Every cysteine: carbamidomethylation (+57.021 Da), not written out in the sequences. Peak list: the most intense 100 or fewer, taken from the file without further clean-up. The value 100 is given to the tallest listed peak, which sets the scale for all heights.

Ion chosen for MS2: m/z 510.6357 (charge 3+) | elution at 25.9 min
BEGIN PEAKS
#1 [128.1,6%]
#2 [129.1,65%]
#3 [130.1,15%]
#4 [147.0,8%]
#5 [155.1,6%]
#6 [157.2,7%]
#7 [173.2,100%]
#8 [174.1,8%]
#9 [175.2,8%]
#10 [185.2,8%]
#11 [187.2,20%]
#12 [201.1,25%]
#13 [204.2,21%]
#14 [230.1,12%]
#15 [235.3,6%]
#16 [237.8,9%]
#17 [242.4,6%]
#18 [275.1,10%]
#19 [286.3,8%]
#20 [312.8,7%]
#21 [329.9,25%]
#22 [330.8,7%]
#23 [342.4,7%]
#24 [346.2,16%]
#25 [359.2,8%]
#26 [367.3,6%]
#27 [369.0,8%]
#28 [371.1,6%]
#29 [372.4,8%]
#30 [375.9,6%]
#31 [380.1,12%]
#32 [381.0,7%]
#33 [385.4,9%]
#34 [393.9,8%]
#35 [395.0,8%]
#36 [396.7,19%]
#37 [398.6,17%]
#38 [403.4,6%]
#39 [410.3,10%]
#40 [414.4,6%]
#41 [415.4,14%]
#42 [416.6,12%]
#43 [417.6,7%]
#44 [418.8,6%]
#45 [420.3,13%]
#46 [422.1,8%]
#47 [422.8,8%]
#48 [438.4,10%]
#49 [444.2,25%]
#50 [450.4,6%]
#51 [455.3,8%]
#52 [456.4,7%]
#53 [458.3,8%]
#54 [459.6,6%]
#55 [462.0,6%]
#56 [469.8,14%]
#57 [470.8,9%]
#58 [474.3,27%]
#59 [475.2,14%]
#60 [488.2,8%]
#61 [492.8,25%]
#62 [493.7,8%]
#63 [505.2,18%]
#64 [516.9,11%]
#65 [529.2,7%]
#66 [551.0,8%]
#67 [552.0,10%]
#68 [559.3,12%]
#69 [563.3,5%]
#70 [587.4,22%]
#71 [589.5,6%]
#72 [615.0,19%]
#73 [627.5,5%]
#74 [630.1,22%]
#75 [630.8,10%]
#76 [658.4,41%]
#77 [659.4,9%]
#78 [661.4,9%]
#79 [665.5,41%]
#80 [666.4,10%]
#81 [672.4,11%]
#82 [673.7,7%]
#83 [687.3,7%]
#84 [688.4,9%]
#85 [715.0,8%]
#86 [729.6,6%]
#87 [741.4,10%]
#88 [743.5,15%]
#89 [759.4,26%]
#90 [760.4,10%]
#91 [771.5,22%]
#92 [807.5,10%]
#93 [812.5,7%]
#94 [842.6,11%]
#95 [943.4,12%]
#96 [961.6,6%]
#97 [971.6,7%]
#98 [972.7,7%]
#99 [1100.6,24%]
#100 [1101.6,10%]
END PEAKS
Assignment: TVTKEEALAIKAAGK, probability 0.99
Calculated mass: 1528.8825 Da
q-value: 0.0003
Measured neutral mass: 1528.885 Da
Assignments:
ion	m/z
y1-H2O	129.1
a2	173.2
y2-NH3	187.2
b2	201.1
y2	204.2
y5++	237.8
y3	275.1
y7++	329.9
y4	346.2
y5	474.3
y11++	551.0
b5	559.3
y6	587.4
y12++	615.0
y7	658.4
y7 isotope	659.4
y13++	665.5
b6	688.4
y14++	715.0
b7-H2O	741.4
b7	759.4
b7 isotope	760.4
y8	771.5
y9	842.6
b9	943.4
y10	971.6
y11	1100.6
y11 isotope	1101.6

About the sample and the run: This sample is of Arabidopsis thaliana origin. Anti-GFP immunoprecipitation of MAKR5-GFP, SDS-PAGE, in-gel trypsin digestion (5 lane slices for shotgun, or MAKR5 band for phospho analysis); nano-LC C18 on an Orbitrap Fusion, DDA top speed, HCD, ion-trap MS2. Conditions of this sample: treatment: CLE45 peptide; material: seedlings; dose: 20 nM; time: 2 h treatment; extract: anti-GFP immunoprecipitate, MAKR5 gel band 60-100 kDa. Peptides were produced with trypsin as the protease. The instrument was Orbitrap Fusion. MS2 resolution: low (0.5 m/z tolerance).